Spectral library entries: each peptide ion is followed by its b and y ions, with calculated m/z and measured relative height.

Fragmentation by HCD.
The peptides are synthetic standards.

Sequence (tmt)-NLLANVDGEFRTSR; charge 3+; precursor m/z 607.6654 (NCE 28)
```
175.119 / 50 <y1>;
333.688 / 190 <y5++>;
344.213 / 30 <b1>;
363.199 / 20 <y3>;
426.720 / 1000 <y7++>;
457.297 / 40 <b2>;
484.233 / 10 <y8++>;
570.381 / 40 <b3>;
626.307 / 10 <y11++>;
641.418 / 30 <b4>;
682.849 / 10 <y12++>;
739.392 / 10 <y13++>;
755.461 / 30 <b5>;
823.939 / 20 <b13++>;
969.557 / 80 <b7>
```

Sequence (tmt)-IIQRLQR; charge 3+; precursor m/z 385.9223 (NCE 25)
```
175.119 / 910 <y1>;
208.634 / 90 <y3++>;
286.685 / 60 <y4++>;
303.178 / 340 <y2>;
343.254 / 990 <b1>;
350.714 / 40 <y5++>;
370.753 / 550 <b4++>;
407.256 / 270 <y6++>;
416.262 / 590 <y3>;
427.295 / 180 <b5++>;
456.338 / 750 <b2>;
491.324 / 1000 <b6++>;
584.397 / 160 <b3>
```

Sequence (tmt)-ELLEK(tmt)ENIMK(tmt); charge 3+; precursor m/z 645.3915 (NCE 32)
```
359.213 / 530 <b1>;
376.276 / 530 <y1>;
472.297 / 330 <b2>;
507.316 / 650 <y2>;
536.344 / 280 <b5++>;
585.381 / 280 <b3>;
600.866 / 540 <b6++>;
610.875 / 610 <y6++>;
620.400 / 270 <y3>;
657.887 / 830 <b7++>;
675.397 / 340 <y7++>;
714.424 / 1000 <b4>;
731.939 / 490 <y8++>;
734.443 / 420 <y4>;
779.949 / 410 <b9++>;
788.481 / 810 <y9++>;
863.486 / 270 <y5>
```

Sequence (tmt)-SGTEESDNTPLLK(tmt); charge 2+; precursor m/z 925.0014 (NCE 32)
```
317.202 / 200 <b1>;
374.224 / 80 <b2>;
376.276 / 1000 <y1>;
475.271 / 130 <b3>;
489.360 / 400 <y2>;
602.444 / 40 <y3>;
604.314 / 300 <b4>;
699.497 / 980 <y4>;
733.357 / 340 <b5>;
800.544 / 180 <y5>;
820.389 / 80 <b6>;
914.587 / 520 <y6>;
935.416 / 650 <b7>;
1029.614 / 60 <y7>;
1049.458 / 190 <b8>;
1116.646 / 130 <y8>;
1150.506 / 290 <b9>;
1245.689 / 70 <y9>;
1360.643 / 70 <b11>;
1374.731 / 10 <y10>;
1473.727 / 70 <b12>;
1532.801 / 20 <y12>
```

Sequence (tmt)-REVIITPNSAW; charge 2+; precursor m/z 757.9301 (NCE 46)
```
205.097 / 651 <y1>;
276.134 / 111 <y2>;
386.271 / 508 <b1>;
420.779 / 270 <b5++>;
471.303 / 222 <b6++>;
515.314 / 603 <b2>;
519.829 / 95 <b7++>;
576.851 / 48 <b8++>;
614.382 / 857 <b3>;
727.466 / 1000 <b4>;
840.550 / 317 <b5>;
941.598 / 143 <b6>;
1152.694 / 48 <b8>
```

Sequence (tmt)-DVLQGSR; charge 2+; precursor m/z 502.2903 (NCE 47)
```
175.119 / 670 <y1>;
262.151 / 60 <y2>;
319.172 / 150 <y3>;
345.197 / 920 <b1>;
444.266 / 1000 <b2>;
447.231 / 80 <y4>;
557.350 / 550 <b3>;
560.315 / 120 <y5>;
659.383 / 550 <y6>;
685.408 / 150 <b4>;
742.430 / 100 <b5>
```

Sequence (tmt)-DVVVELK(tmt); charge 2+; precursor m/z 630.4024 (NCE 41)
```
345.197 / 1000 <b1>;
376.276 / 440 <y1>;
444.266 / 740 <b2>;
489.360 / 430 <y2>;
543.334 / 790 <b3>;
618.402 / 340 <y3>;
642.402 / 470 <b4>;
717.471 / 390 <y4>;
771.445 / 550 <b5>;
816.539 / 220 <y5>;
884.529 / 130 <b6>;
915.608 / 180 <y6>
```

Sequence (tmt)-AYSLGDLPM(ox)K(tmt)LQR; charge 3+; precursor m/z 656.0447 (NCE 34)
```
175.119 / 280 <y1>;
301.207 / 270 <b1>;
303.178 / 40 <y2>;
387.263 / 50 <y4++>;
416.262 / 40 <y3>;
460.781 / 10 <y5++>;
464.271 / 170 <b2>;
509.307 / 20 <y6++>;
551.303 / 270 <b3>;
565.849 / 110 <y7++>;
664.387 / 100 <b4>;
708.416 / 10 <y10++>;
721.408 / 100 <b5>;
773.519 / 20 <y4>;
833.463 / 20 <y12++>;
836.435 / 1000 <b6>;
896.508 / 30 <b12++>;
949.519 / 130 <b7>;
1017.608 / 10 <y6>
```

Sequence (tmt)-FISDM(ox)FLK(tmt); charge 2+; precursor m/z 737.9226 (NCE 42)
```
376.276 / 560 <y1>;
377.239 / 1000 <b1>;
489.360 / 260 <y2>;
490.323 / 350 <b2>;
577.355 / 140 <b3>;
636.428 / 200 <y3>;
692.382 / 770 <b4>;
839.417 / 30 <b5>;
986.485 / 10 <b6>;
1098.607 / 10 <y7>
```

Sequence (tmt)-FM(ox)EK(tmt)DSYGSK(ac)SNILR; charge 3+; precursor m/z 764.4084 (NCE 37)
```
175.119 / 1000 <y1>;
288.203 / 150 <y2>;
377.239 / 390 <b1>;
401.287 / 100 <y3>;
515.330 / 90 <y4>;
524.274 / 40 <b2>;
563.304 / 210 <b5++>;
602.362 / 170 <y5>;
606.820 / 40 <b6++>;
653.317 / 40 <b3>;
688.352 / 70 <b7++>;
716.863 / 60 <b8++>;
760.379 / 90 <b9++>;
772.468 / 140 <y6>;
819.954 / 150 <y12++>;
845.432 / 60 <b10++>;
859.500 / 130 <y7>;
884.476 / 180 <y13++>;
888.948 / 60 <b11++>;
916.521 / 370 <y8>;
945.969 / 100 <b12++>;
957.993 / 40 <y14++>;
1079.584 / 220 <y9>;
1166.616 / 780 <y10>;
1281.643 / 140 <y11>
```

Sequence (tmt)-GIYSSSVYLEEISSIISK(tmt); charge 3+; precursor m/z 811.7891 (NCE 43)
```
376.276 / 640 <y1>;
400.276 / 150 <b2>;
463.308 / 1000 <y2>;
563.339 / 260 <b3>;
576.392 / 770 <y3>;
650.371 / 180 <b4>;
689.476 / 120 <y4>;
737.403 / 160 <b5>;
776.508 / 160 <y5>;
824.435 / 500 <b6>;
863.540 / 240 <y6>;
923.504 / 970 <b7>;
1086.567 / 640 <b8>;
1199.651 / 130 <b9>;
1328.694 / 130 <b10>
```